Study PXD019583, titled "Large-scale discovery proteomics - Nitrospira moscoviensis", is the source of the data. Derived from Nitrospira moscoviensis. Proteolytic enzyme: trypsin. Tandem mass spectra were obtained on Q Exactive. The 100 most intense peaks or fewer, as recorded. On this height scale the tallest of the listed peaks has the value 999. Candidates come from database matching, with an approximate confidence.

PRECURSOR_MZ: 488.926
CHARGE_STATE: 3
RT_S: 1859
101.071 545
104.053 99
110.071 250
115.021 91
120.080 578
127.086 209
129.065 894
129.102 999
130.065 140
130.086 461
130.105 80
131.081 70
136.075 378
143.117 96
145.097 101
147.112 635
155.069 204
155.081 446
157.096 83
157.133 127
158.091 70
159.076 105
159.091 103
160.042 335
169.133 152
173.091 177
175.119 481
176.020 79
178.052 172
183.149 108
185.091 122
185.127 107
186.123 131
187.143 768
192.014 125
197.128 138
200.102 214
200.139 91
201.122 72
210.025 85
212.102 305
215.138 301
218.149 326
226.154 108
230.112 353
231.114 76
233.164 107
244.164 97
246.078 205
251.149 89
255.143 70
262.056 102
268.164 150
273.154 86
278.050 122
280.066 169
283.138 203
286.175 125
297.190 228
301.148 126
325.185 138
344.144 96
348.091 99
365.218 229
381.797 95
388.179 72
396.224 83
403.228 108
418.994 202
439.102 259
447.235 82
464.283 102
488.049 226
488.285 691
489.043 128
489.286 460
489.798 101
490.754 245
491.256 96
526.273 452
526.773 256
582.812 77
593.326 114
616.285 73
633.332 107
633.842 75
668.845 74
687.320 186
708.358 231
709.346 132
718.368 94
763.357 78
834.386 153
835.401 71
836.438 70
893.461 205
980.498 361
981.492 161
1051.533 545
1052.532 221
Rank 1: AGATIASGKDEVFAK
Certainty: secure, 99%
Modified residues: none
Chemical formula: C64H105N17O22
Matched intensity: 48%
Backbone bonds with an ion: 13 of 14
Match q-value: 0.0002
Protein match: Alanine dehydrogenase (ald, A0A0K2G9F4)
Organism: Nitrospira moscoviensis
Measured neutral mass: 1463.756 Da
Residues the ladder does not order: A1-G2
Fragment assignments: 101.071 = a2, 120.080 = Imm-F, 129.065 = b2, 129.102 = y1-H2O, 130.086 = y1-NH3, 130.105 = y1-H2O isotope, 147.112 = y1, 200.102 = b3, 200.139 = y2-H2O, 201.122 = y2-NH3, 212.102 = internal GAT-H2O, 218.149 = y2, 230.112 = internal GAT, 231.114 = internal GAT isotope, 268.164 = internal ATI-H2O, 273.154 = a4, 283.138 = b4-H2O, 286.175 = internal ATI, 301.148 = b4, 344.144 = internal DEV, 365.218 = y3, 388.179 = internal SGKD, 396.224 = b5-H2O, 447.235 = y8 2+, 464.283 = y4, 490.754 = y9 2+, 491.256 = y9 2+ isotope, 526.273 = y10 2+, 526.773 = y10 2+ isotope, 582.812 = y11 2+, 593.326 = y5, 633.332 = y12 2+, 668.845 = y13 2+, 708.358 = y6, 836.438 = y7, 893.461 = y8, 980.498 = y9, 1051.533 = y10, 1052.532 = y10 isotope